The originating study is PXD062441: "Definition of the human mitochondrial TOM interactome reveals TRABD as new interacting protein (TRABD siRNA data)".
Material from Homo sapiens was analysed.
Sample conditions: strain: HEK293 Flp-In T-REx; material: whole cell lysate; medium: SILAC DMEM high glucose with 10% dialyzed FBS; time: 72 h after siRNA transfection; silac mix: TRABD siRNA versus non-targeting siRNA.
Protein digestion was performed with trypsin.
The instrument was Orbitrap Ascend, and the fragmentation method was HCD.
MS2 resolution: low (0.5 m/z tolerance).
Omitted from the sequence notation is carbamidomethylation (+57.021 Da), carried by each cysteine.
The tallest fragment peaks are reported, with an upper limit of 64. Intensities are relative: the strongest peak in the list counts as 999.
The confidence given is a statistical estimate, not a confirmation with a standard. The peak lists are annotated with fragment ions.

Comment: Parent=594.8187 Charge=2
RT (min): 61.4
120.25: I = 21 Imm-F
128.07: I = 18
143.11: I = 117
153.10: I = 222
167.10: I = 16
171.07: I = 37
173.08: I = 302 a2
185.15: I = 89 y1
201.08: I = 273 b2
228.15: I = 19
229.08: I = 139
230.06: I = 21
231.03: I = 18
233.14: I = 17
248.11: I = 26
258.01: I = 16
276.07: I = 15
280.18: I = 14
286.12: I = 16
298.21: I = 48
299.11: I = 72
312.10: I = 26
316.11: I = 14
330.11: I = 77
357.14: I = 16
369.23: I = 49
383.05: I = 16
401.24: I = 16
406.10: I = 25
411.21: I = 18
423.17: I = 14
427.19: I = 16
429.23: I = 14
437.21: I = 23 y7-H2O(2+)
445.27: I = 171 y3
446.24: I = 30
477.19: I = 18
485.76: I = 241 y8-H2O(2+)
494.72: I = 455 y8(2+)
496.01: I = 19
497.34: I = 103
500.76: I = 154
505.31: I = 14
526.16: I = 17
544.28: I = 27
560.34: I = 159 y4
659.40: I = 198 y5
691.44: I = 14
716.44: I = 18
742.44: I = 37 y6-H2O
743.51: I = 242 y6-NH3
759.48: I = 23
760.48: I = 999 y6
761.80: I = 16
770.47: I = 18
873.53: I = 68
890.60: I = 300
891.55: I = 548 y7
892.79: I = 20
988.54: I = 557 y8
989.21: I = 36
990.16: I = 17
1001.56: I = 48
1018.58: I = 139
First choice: SIPMTVDFIR[Label:13C(6)15N(4)] (0.99)
Modifications: a heavy SILAC label on R10
Theoretical neutral mass: 1187.6248 Da
Precursor mass error: -1.6 ppm
Intensity explained: 66%
Bonds covered: 7 of 9
Taxon: Homo sapiens
Measured neutral mass: 1187.623 Da
Residues whose order the peaks leave open: S1-I2, F8-I9